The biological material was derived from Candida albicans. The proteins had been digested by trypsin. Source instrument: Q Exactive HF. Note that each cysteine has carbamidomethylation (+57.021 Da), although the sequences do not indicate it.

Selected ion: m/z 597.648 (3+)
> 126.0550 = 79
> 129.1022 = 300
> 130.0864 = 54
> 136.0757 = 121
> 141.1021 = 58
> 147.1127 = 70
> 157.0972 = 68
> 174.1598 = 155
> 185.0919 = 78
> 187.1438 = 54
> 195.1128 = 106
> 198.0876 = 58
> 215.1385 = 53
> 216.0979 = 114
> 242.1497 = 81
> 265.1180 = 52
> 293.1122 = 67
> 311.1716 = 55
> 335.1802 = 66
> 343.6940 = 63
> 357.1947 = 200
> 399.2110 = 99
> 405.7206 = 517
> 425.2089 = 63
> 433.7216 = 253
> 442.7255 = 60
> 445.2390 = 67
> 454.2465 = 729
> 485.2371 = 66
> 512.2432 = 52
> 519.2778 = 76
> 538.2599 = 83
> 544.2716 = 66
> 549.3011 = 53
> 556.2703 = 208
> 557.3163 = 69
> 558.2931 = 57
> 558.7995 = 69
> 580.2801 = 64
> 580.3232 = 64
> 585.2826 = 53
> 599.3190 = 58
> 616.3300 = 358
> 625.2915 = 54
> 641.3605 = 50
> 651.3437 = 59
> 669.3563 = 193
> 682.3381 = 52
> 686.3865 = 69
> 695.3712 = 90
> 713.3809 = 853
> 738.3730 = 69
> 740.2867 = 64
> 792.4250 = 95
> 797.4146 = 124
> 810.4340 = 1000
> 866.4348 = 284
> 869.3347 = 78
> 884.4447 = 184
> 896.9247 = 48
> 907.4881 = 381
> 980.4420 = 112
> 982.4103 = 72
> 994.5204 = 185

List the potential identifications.
APTASQLQSPPPPPSSTK - confident

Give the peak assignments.
y1-H2O	129.1022
y1-NH3	130.0864
a2	141.1021
y1	147.1127
int SP-CO	157.0972
int SP	185.0919
int PP	195.1128
int SQ-H2O	198.0876
int SQ	216.0979
a3	242.1497
y7^2+	357.1947
y8^2+	405.7206
y9-H2O^2+	445.2390
y9^2+	454.2465
int PTASQ	485.2371
y5	519.2778
b6-H2O	538.2599
b6	556.2703
y6	616.3300
a7	641.3605
b7-H2O	651.3437
b7	669.3563
y7-H2O	695.3712
y7	713.3809
y8-H2O	792.4250
b8	797.4146
y8	810.4340
b9-H2O	866.4348
b9	884.4447
y9	907.4881
y10	994.5204

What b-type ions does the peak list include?
b6, b7, b8 and b9.

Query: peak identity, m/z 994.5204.
Ion y10 is the peak at m/z 994.5204: the last 10 residues (SPPPPPSSTK), charge 1+.

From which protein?
Lipid-binding protein (PIL1, A0A1D8PDD1), residues 12 to 29.

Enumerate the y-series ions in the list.
y1, y5, y6, y7, y8, y9 and y10.